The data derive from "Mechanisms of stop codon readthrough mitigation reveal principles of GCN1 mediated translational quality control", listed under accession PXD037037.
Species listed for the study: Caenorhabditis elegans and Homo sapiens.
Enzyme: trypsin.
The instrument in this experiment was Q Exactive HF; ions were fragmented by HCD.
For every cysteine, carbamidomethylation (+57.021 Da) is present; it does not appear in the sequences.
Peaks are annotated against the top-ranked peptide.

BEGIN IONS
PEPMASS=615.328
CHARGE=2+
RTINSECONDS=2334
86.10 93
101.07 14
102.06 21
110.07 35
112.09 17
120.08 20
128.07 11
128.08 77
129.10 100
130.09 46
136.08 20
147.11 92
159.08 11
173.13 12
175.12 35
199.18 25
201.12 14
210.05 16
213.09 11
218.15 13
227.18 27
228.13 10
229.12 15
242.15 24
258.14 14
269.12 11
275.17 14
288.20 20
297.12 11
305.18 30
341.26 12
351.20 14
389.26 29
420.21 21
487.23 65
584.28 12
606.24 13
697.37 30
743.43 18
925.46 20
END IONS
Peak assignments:
immonium L/I: 86.10
immonium R-NH3: 112.09
y(1)-H2O: 129.10
y(1)-NH3: 130.09
y(1): 147.11
internal SA: 159.08
internal II-CO: 199.18
y(2)-NH3: 201.12
internal DP: 213.09
y(2): 218.15
internal II: 227.18
internal ID: 229.12
y(3): 305.18
y(4): 420.21
b(5): 487.23
b(6): 584.28
b(7): 697.37
y(7): 743.43
b(9): 925.46
Potential peptides:
- RSAGDPIIDSAK, almost certain, 99%
Formula: C51H88N16O19 | Calculated mass: 1228.6412 Da | Explained intensity: 60% | Protein's organism: Caenorhabditis elegans